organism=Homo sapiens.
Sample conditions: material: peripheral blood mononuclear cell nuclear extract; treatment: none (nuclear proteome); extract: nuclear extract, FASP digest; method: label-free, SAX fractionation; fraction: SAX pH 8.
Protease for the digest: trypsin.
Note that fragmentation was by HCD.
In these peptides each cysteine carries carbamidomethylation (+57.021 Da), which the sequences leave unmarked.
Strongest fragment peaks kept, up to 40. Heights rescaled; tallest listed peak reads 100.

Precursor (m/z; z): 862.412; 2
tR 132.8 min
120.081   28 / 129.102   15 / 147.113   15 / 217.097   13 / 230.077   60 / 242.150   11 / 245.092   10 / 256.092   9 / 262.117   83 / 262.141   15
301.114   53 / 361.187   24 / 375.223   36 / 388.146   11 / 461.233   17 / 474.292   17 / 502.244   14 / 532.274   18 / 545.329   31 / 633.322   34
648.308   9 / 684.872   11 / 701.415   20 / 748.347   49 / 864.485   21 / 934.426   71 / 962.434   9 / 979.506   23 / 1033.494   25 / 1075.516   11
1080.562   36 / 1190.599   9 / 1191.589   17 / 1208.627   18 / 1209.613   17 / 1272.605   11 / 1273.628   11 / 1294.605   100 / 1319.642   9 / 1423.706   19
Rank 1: NDASQQTN(+0.98)YGVAVLDK
Estimated confidence: 0.99
Not ruled out: nothing close
Formula: C72H114N20O29; Calculated mass: 1722.8061 Da; Intensity explained: 44%; Backbone bonds with an ion: 13 of 15; Protein: TRAF3-interacting JNK-activating modulator (TRAF3IP3, Q9Y228); Position in protein: 177-192; Taxon: Homo sapiens; Neutral mass: 1722.809 Da
Ions assigned: {"129.102": "y1-H2O", "147.113": "y1", "230.077": "b2", "262.141": "y2", "301.114": "b3", "375.223": "y3", "388.146": "b4", "474.292": "y4", "532.274": "y10-NH3++", "545.329": "y5", "701.415": "y7", "864.485": "y8", "979.506": "y9", "1080.562": "y10", "1190.599": "y11-H2O", "1191.589": "y11-NH3", "1208.627": "y11", "1319.642": "y12-NH3", "1423.706": "y13"}